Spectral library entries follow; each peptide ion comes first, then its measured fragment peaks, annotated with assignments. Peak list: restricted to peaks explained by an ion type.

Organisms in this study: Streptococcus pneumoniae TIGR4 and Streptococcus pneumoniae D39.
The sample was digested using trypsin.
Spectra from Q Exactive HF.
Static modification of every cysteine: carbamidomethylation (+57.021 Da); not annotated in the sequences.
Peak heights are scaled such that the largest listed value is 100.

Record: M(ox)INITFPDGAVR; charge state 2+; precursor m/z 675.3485
175.118	26	y1
233.132	100	a2
261.127	48	b2
375.167	44	b3
402.247	86	y4
614.326	51	y6
761.387	36	y7
862.447	56	y8
975.536	23	y9
1089.558	35	y10
Estimated confidence: 0.99